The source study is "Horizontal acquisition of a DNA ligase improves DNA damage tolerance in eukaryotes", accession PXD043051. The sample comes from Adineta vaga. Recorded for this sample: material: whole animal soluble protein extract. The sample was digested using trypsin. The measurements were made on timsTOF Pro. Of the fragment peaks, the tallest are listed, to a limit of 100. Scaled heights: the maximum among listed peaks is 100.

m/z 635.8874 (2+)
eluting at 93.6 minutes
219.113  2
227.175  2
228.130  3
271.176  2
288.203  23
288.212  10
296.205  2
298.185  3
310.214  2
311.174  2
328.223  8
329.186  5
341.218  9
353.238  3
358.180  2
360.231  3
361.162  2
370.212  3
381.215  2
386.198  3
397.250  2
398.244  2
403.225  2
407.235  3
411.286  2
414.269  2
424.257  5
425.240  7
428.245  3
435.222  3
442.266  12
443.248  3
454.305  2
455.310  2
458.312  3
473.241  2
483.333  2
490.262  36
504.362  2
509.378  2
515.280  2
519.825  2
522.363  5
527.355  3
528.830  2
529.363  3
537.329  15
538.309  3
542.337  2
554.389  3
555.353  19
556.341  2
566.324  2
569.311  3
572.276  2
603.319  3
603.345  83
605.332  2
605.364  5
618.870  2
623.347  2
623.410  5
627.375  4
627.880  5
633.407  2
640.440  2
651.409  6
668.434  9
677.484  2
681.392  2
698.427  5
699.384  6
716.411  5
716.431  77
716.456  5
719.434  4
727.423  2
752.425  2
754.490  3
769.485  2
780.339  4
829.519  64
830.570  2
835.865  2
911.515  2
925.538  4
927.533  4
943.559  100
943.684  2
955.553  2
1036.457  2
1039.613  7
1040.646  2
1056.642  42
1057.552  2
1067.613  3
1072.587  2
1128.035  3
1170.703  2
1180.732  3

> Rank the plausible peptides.
TLINLILSDLR
Chance of being right: 99%
Lower-ranked matches: n/a

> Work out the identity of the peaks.
- 227.18: int. LI
- 271.18: y2-NH3
- 288.20: y2
- 310.21: b3-H2O
- 328.22: b3
- 341.22: int. LIN
- 403.23: y3
- 414.27: a4
- 424.26: b4-H2O
- 425.24: b4-NH3
- 442.27: b4
- 454.31: int. LINL
- 473.24: y4-NH3
- 490.26: y4
- 519.83: y9-H2O 2+
- 527.36: a5
- 528.83: y9 2+
- 555.35: b5
- 603.35: y5
- 627.38: parent-NH3 2+
- 627.88: parent-NH3 2+ M+1
- 640.44: a6
- 651.41: b6-NH3
- 668.43: b6
- 698.43: y6-H2O
- 716.43: y6
- 829.52: y7
- 925.54: y8-H2O
- 943.56: y8
- 1039.61: y9-NH3
- 1056.64: y9

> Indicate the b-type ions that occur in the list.
b3, b4, b5 and b6.

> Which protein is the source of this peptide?
Uncharacterized protein (IZO911_LOCUS4213, A0A813PFR4, Adineta steineri), residues 575 to 585; it is shared, with other genes numbering 18.

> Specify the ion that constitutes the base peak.
m/z 943.559 is labelled y8, which refers to the last 8 residues (NLILSDLR), charge 1+.